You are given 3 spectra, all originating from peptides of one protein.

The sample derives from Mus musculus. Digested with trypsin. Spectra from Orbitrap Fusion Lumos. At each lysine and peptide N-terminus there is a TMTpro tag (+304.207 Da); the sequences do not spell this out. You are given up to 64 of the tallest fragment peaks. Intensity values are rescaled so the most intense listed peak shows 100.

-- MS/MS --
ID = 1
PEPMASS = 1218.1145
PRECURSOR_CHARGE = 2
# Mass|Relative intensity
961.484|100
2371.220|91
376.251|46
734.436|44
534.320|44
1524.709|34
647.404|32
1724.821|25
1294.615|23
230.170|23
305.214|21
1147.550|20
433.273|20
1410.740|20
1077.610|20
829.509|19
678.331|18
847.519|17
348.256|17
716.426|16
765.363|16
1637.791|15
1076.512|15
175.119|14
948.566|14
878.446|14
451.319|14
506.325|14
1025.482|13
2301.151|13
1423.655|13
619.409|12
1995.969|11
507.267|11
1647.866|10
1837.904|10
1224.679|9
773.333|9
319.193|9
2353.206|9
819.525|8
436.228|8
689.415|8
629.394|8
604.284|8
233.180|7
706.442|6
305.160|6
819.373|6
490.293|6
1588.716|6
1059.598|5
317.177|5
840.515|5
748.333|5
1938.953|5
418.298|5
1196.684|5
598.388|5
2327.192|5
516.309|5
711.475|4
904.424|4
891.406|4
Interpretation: AGTLSITEFADM(ox)LSGNAGGFR
Confidence: 99%
Annotated peaks:
mz,ion
175.119,y1
436.228,y4
507.267,y5
678.331,y7
765.363,y8
878.446,y9
1025.482,y10
1588.716,y15
376.251,b1
433.273,b2
534.320,b3
647.404,b4
734.436,b5
847.519,b6
948.566,b7
1077.610,b8
1224.679,b9
1410.740,b11
305.160,y2-NH3
604.284,y6-NH3
748.333,y8-NH3
961.484,y10-CH4SO
1076.512,y11-CH4SO
1147.550,y12-CH4SO
1294.615,y13-CH4SO
1423.655,y14-CH4SO
1524.709,y15-CH4SO
1637.791,y16-CH4SO
1724.821,y17-CH4SO
1837.904,y18-CH4SO
1938.953,y19-CH4SO
1995.969,y20-CH4SO
516.309,b3-H2O
629.394,b4-H2O
716.426,b5-H2O
829.509,b6-H2O
1059.598,b8-H2O
348.256,a1
506.325,a3
619.409,a4
706.442,a5
819.525,a6
1196.684,a9
305.214,cleaved tag

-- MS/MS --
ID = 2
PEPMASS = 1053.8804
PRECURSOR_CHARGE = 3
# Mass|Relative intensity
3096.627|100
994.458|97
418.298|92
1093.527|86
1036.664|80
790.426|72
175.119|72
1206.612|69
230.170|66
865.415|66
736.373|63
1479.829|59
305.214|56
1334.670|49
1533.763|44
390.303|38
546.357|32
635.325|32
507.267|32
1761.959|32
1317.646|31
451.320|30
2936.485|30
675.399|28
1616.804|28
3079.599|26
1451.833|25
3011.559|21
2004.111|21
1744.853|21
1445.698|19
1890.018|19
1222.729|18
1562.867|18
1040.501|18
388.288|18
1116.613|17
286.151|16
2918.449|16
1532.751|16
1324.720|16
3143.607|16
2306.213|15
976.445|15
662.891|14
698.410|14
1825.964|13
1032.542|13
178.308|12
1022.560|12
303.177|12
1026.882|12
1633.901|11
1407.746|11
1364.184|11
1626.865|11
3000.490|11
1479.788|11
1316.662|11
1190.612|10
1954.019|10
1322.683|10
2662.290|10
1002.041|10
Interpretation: LQEDKEQM(ox)AQQLVEETQGFQR
Confidence: 99%
Annotated peaks:
mz,ion
175.119,y1
303.177,y2
507.267,y4
635.325,y5
736.373,y6
865.415,y7
994.458,y8
1093.527,y9
1206.612,y10
1334.670,y11
1533.763,y13
418.298,b1
546.357,b2
675.399,b3
790.426,b4
1222.729,b5
1479.829,b7
1626.865,b8
1825.964,b10
1954.019,b11
286.151,y2-NH3
976.445,y8-H2O
1316.662,y11-H2O
1317.646,y11-NH3
1445.698,y12-NH3
1616.804,y14-CH4SO
1744.853,y15-CH4SO
2306.213,y17-CH4SO
1562.867,b8-CH4SO
1633.901,b9-CH4SO
1761.959,b10-CH4SO
1890.018,b11-CH4SO
390.303,a1
1451.833,a7
1032.542,precursor-CH4SO³⁺
305.214,cleaved tag

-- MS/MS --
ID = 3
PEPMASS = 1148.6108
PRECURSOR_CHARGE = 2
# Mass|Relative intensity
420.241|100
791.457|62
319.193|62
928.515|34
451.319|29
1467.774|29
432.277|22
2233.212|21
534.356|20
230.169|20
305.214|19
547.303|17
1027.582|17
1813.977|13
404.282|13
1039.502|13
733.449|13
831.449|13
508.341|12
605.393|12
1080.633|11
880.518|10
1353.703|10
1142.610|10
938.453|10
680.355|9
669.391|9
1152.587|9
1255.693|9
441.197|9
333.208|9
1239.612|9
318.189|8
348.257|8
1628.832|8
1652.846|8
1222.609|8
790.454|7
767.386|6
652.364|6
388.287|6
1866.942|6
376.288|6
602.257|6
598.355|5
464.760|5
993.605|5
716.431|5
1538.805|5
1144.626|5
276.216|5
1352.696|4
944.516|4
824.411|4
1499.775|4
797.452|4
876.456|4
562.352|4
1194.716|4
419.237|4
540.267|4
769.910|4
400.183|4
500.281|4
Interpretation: DPYSGNTISLFQAM(ox)K
Confidence: 99%
Annotated peaks:
mz,ion
451.319,y1
598.355,y2
669.391,y3
797.452,y4
944.516,y5
1144.626,y7
420.241,b1
680.355,b3
767.386,b4
824.411,b5
938.453,b6
1039.502,b7
1152.587,b8
1239.612,b9
1352.696,b10
1499.775,b11
534.356,y2-CH4SO
605.393,y3-CH4SO
733.449,y4-CH4SO
880.518,y5-CH4SO
993.605,y6-CH4SO
1080.633,y7-CH4SO
652.364,a3
305.214,cleaved tag

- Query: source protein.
  Plectin (Plec, Q9QXS1).